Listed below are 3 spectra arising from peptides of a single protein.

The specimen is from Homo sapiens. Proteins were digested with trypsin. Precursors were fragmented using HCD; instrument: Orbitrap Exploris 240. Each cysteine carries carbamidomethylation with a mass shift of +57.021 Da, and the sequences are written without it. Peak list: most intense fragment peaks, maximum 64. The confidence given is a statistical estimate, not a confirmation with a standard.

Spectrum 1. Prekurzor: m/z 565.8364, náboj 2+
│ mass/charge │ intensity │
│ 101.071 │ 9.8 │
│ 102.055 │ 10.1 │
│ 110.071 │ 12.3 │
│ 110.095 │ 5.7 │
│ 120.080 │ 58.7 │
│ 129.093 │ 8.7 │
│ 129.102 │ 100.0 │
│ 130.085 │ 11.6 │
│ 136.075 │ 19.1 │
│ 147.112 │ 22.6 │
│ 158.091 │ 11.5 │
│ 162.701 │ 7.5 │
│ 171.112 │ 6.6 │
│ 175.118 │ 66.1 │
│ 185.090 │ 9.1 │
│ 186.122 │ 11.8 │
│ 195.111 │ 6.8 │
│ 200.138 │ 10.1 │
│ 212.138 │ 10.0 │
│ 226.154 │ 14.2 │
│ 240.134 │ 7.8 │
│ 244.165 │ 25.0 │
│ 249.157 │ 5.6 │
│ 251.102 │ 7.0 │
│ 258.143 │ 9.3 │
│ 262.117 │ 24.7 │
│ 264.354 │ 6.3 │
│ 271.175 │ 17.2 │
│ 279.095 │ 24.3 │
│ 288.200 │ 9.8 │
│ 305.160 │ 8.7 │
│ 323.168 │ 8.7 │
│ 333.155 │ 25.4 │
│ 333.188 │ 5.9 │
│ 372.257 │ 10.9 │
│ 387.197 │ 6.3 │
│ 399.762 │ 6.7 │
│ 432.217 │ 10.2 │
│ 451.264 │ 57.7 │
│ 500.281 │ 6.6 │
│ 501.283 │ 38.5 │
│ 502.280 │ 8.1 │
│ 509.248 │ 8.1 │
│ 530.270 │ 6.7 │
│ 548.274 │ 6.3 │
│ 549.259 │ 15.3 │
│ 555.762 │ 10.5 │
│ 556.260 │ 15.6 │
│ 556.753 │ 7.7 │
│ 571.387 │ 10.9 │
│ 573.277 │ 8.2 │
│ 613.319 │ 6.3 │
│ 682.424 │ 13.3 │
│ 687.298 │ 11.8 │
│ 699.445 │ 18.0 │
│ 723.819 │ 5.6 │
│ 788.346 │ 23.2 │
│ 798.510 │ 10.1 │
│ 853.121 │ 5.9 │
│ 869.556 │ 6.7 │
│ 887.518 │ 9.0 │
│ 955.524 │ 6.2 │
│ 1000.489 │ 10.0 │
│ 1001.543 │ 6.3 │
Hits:
1) GGFAVQAKKPK [0.99]
Fragment assignments: 147.11 = y1 | 244.17 = y2 | 372.26 = y3 | 571.39 = y5 | 699.45 = y6 | 798.51 = y7 | 399.76 = y7^2 | 869.56 = y8 | 262.12 = b3 | 333.16 = b4 | 432.22 = b5 | 887.52 = b9 | 129.10 = y1-H2O | 130.09 = y1-NH3 | 226.15 = y2-H2O | 682.42 = y6-NH3 | 305.16 = a4 | 101.07 = imm. Q | 120.08 = imm. F

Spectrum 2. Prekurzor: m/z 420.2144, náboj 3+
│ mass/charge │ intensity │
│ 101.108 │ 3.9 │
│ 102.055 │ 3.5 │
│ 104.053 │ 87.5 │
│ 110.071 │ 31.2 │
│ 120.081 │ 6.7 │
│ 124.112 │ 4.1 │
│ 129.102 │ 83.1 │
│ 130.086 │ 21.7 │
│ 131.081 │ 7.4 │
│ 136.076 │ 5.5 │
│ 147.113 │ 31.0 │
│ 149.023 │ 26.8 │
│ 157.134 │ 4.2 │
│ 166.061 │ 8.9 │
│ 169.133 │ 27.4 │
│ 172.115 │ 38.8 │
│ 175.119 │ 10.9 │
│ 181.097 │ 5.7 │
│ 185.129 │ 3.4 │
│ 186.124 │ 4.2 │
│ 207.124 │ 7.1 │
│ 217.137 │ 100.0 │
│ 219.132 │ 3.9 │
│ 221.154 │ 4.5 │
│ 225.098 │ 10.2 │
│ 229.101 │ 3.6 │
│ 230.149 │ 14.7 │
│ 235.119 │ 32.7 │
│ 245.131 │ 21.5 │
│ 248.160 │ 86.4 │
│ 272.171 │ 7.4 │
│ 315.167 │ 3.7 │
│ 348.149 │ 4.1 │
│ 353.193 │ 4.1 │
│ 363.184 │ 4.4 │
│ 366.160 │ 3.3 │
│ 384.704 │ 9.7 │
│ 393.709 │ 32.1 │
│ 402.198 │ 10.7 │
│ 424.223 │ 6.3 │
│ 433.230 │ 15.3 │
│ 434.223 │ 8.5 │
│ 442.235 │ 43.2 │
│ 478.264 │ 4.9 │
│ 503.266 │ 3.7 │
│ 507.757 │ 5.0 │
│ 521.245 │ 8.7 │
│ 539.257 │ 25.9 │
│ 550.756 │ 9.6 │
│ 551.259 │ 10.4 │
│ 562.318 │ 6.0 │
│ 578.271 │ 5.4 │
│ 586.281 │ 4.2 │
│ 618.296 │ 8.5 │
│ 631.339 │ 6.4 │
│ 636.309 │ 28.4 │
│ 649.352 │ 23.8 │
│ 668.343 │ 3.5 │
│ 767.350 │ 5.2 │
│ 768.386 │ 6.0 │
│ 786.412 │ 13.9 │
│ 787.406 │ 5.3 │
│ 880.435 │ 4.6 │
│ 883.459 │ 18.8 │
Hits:
1) MLMPHSKADTK [0.99]
Fragment assignments: 147.11 = y1 | 248.16 = y2 | 363.18 = y3 | 434.22 = y4 | 562.32 = y5 | 649.35 = y6 | 786.41 = y7 | 393.71 = y7^2 | 883.46 = y8 | 442.24 = y8^2 | 507.76 = y9^2 | 245.13 = b2 | 129.10 = y1-H2O | 130.09 = y1-NH3 | 230.15 = y2-H2O | 631.34 = y6-H2O | 384.70 = y7-H2O^2 | 433.23 = y8-H2O^2 | 217.14 = a2 | 207.12 = internal PH-CO | 225.10 = internal HS | 229.10 = internal MP | 235.12 = internal PH | 315.17 = internal KAD | 353.19 = internal HSK | 366.16 = internal MPH | 402.20 = internal SKAD | 636.31 = internal PHSKAD | 101.11 = imm. K | 104.05 = imm. M | 110.07 = imm. H

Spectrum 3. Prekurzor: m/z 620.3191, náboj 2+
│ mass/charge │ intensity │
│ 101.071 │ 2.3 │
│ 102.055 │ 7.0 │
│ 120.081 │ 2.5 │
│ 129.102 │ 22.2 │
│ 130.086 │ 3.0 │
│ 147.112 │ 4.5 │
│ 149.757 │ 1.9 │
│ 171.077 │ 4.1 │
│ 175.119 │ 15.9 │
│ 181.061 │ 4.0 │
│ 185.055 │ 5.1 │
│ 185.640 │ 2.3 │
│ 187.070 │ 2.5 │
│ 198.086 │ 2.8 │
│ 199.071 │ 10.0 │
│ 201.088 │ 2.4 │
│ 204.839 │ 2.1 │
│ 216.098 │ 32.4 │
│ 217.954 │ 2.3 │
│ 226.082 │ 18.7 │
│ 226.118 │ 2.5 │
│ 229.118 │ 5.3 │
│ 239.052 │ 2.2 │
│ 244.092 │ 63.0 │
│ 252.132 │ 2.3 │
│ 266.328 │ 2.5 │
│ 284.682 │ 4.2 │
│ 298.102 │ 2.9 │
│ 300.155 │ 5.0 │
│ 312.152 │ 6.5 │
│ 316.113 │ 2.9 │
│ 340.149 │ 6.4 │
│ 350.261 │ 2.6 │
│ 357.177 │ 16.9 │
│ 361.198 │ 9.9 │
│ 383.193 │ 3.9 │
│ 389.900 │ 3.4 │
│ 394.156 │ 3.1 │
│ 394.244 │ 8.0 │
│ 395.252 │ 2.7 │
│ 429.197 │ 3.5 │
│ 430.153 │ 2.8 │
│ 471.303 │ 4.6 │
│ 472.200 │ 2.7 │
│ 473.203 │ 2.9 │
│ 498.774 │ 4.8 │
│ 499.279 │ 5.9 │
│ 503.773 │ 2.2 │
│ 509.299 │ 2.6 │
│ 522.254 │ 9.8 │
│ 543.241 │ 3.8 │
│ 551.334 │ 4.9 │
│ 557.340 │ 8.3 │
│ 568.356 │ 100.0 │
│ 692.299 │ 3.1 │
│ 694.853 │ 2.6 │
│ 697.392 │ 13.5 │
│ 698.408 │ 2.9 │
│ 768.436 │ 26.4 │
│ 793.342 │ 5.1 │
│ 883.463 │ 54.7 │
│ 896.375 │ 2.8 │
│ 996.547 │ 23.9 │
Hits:
1) NEIDAEPPAKR [0.99]
Fragment assignments: 175.12 = y1 | 471.30 = y4 | 568.36 = y5 | 284.68 = y5^2 | 697.39 = y6 | 768.44 = y7 | 883.46 = y8 | 996.55 = y9 | 498.77 = y9^2 | 244.09 = b2 | 357.18 = b3 | 472.20 = b4 | 543.24 = b5 | 551.33 = y5-NH3 | 226.08 = b2-H2O | 340.15 = b3-NH3 | 216.10 = a2 | 187.07 = internal DA | 201.09 = internal AE | 229.12 = internal ID | 298.10 = internal DAE-H2O | 300.16 = internal IDA | 316.11 = internal DAE | 394.24 = internal PPAK | 429.20 = internal EIDA | 102.06 = imm. E | 499.28 = y9^2+i

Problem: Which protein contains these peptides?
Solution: Ribosome biogenesis protein BRX1 homolog (BRIX1, Q8TDN6).

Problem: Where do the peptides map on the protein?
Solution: GGFAVQAKKPK (10-20), NEIDAEPPAKR (22-32), MLMPHSKADTK (83-93).

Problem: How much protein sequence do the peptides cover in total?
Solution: 33 out of 353 residues (9%).